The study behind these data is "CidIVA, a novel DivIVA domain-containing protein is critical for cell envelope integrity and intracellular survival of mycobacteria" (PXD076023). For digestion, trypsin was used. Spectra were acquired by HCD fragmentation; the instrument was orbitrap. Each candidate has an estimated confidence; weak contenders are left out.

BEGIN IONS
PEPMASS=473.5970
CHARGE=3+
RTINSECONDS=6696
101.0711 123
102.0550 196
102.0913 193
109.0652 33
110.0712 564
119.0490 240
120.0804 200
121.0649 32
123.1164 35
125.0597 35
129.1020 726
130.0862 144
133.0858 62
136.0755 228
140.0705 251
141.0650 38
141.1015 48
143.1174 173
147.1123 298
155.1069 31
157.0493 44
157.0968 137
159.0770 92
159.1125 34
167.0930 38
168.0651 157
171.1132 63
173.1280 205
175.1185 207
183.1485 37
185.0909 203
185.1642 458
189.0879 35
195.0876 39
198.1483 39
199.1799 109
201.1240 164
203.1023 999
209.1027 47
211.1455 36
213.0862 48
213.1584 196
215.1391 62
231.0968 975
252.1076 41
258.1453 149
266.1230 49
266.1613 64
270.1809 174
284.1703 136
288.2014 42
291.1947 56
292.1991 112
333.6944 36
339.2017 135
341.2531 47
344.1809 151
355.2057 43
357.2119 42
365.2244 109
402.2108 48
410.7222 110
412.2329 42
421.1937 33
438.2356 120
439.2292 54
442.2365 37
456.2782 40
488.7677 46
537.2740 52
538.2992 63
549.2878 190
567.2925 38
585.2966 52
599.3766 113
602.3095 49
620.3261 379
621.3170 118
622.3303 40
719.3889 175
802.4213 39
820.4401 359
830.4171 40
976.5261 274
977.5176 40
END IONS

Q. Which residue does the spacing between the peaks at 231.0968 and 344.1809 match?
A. Gap 113.0841: leucine or isoleucine (L/I), residue mass 113.0841.

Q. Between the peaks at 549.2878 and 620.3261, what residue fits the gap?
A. Difference 71.0383, in line with alanine (A) (residue mass 71.0371).

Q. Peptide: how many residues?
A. Residues: 14.

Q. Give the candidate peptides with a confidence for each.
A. TELVGVTVAGHAHK
Estimated confidence: near certain
Alternative assignments: n/a

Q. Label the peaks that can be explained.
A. 102.0550 -> imm E, 110.0712 -> imm H, 129.1020 -> y1-H2O, 130.0862 -> y1-NH3, 143.1174 -> internal VA-CO, 147.1123 -> y1, 157.0968 -> internal VG, 167.0930 -> internal GH-CO, 171.1132 -> internal VA, 173.1280 -> internal VT-CO, 185.1642 -> internal LV-CO, 195.0876 -> internal GH, 201.1240 -> internal VT, 203.1023 -> a2, 209.1027 -> internal HA, 213.0862 -> b2-H2O, 213.1584 -> internal LV, 231.0968 -> b2, 258.1453 -> internal GVT, 266.1230 -> internal AGH, 266.1613 -> y2-H2O, 270.1809 -> internal LVG, 284.1703 -> y2, 344.1809 -> b3, 355.2057 -> y3, 357.2119 -> internal VGVT, 402.2108 -> y8-NH3^2+, 410.7222 -> y8^2+, 488.7677 -> y10^2+, 538.2992 -> y11^2+, 549.2878 -> y5, 620.3261 -> y6, 719.3889 -> y7, 802.4213 -> y8-H2O, 820.4401 -> y8, 976.5261 -> y10